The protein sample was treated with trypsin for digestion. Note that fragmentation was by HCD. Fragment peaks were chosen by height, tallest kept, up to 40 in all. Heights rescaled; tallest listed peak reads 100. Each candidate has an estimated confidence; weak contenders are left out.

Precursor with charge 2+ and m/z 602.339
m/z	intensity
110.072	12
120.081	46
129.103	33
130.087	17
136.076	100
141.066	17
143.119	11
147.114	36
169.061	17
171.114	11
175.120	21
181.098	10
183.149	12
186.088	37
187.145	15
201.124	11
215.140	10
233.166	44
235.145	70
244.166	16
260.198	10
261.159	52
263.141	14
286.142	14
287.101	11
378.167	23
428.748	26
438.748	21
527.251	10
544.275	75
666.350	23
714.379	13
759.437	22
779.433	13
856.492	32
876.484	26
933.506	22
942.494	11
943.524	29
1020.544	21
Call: IFSPGQSGIGLK [90%]
Modifications: none | Chemical formula: C55H90N14O16 | Theoretical neutral mass: 1202.6659 Da | Share of listed intensity explained: 34% | Backbone bonds with an ion: 5 of 11 | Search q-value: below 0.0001 | Precursor neutral mass: 1202.663 Da
Fragment ions: [(120.081, "F immonium"), (129.103, "y1-H2O"), (130.087, "y1-NH3"), (147.114, "y1"), (233.166, "a2"), (260.198, "y2"), (261.159, "b2"), (428.748, "y9^2"), (759.437, "y8"), (856.492, "y9"), (943.524, "y10")]